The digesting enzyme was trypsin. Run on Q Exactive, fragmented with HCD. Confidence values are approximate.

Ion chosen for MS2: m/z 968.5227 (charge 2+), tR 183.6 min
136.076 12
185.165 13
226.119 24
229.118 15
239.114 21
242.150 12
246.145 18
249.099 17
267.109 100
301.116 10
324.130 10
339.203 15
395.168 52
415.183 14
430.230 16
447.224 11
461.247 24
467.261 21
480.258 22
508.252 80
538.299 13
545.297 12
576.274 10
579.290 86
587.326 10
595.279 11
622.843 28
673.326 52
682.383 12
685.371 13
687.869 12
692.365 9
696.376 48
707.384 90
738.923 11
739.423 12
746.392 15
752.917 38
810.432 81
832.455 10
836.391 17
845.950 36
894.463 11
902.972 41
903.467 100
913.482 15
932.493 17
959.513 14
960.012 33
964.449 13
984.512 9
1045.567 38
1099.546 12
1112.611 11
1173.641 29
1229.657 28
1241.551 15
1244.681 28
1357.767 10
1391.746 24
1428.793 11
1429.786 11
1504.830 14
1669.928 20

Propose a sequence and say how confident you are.
HEGAIAKPQLQAFLDANL
Reliability: very strong
Alternatives: none close

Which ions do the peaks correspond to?
- b2, 267.109
- b7, 707.384
- b6, 579.290
- b15^2, 810.432
- b5, 508.252
- b4, 395.168
- b13^2, 696.376
- b17^2, 902.972
- b14^2, 752.917
- b16^2, 845.950
- prec-NH3^2, 960.012
- b11, 1173.641
- y11, 1229.657
- b12^2, 622.843
- b12, 1244.681
- b13, 1391.746
- int(PQ), 226.119
- a5, 480.258
- a2, 239.114
- int(PQLQ), 467.261
- y16, 1669.928
- y2, 246.145
- b9, 932.493
- b2-H2O, 249.099
- int(PQL), 339.203
- y2-NH3, 229.118
- y4-NH3, 415.183
- b14, 1504.830
- prec-H2O^2, 959.513
- int(PQLQAF), 685.371
- int(PQLQA), 538.299
- int(QL), 242.150
- y5, 545.297
- b13-NH3^2, 687.869
- int(AFLD), 447.224
- y13+i, 1429.786
- b17-NH3^2, 894.463
- y13, 1428.793
- int(DAN), 301.116
- b3, 324.130
- b11^2, 587.326
- y6, 692.365

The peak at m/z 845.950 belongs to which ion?
The annotation at m/z 845.950 is b16^2, which stands for the first 16 residues (HEGAIAKPQLQAFLDA), charge 2+.

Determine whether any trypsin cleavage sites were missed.
Zero.

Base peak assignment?
The m/z 267.109 peak is b2, meaning the first 2 residues (HE), charge 1+.

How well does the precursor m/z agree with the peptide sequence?
+4.9 ppm, based on a calculated m/z of 968.5180.